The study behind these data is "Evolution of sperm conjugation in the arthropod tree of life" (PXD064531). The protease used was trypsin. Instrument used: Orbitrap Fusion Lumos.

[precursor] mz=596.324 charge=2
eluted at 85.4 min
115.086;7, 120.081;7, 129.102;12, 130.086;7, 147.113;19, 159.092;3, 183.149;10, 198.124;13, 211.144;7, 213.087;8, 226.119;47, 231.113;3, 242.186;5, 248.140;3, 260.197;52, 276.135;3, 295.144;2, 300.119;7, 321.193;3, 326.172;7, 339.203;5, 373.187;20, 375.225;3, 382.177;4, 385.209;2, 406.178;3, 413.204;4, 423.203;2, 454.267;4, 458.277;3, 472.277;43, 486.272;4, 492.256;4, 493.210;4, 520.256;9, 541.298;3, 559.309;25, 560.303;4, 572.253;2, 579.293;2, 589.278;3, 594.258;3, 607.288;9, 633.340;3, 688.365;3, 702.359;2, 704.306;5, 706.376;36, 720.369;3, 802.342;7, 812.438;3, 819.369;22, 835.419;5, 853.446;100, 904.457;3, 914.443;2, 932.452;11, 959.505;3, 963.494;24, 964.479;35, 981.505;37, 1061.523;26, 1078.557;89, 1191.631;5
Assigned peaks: y1 +K = 147.113, y2 +L = 260.197, y3 +D = 375.225, y4 +P = 472.277, y5 +S = 559.309, y6 +F = 706.376, y7 +F = 853.446, y8 +Q = 981.505, y9 +P = 1078.557, b2 +IP = 211.144, b3 +Q = 339.203, b4 +F = 486.272, b5 +F = 633.340, b6 +S = 720.369, b8 +PD = 932.452, y1-H2O = 129.102, y1-NH3 = 130.086, y2-H2O = 242.186, y4-H2O = 454.267, y5-H2O = 541.298, y6-H2O = 688.365, y8-H2O = 963.494, y8-NH3 = 964.479, y9-NH3 = 1061.523, b3-H2O = 321.193, b6-H2O = 702.359, b8-H2O = 914.443, a2 = 183.149, a4 = 458.277, a8 = 904.457, PQ-CO internal = 198.124, PD internal = 213.087, PQ internal = 226.119, QF-CO internal = 248.140, QF internal = 276.135, FF internal = 295.144, SPD internal = 300.119, PDL internal = 326.172, PQF internal = 373.187, FFS internal = 382.177, SPDL internal = 413.204, QFF internal = 423.203, PQFF internal = 520.256, PQFFS internal = 607.288, imm F = 120.081
Assignment: IPQFFSPDLK, very high
Molecular formula: C58H86N12O15 | Theoretical neutral mass: 1190.6336 Da | Matched intensity: 89% | Precursor neutral mass: 1190.633 Da